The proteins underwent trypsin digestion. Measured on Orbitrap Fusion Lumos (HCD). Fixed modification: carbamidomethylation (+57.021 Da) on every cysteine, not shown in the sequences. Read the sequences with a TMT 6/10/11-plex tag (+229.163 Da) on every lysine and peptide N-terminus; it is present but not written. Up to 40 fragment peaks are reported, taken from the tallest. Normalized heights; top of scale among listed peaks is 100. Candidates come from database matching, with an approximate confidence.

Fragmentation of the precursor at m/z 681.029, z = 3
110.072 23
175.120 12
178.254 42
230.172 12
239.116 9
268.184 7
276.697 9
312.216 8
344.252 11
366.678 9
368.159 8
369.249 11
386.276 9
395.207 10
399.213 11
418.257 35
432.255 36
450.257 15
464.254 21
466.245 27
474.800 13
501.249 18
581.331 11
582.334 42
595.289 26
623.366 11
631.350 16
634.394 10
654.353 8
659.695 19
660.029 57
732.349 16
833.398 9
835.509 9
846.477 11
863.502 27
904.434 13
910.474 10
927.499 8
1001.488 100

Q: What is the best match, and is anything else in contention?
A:
1. RPPAM(ox)EIPATHEAYGR - very high, 99%

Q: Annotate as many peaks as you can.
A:
- imm. H, 110.072
- y1, 175.120
- whole tag, 230.172
- int TH, 239.116
- y6++, 366.678
- int THE, 368.159
- b1, 386.276
- y3, 395.207
- b6++, 464.254
- y4, 466.245
- y9++, 501.249
- y5, 595.289
- b4-NH3, 634.394
- precursor-CH4SO+++, 659.695
- y6, 732.349
- y7, 833.398
- b6-CH4SO, 863.502
- y8, 904.434
- b6-NH3, 910.474
- b6, 927.499
- y9, 1001.488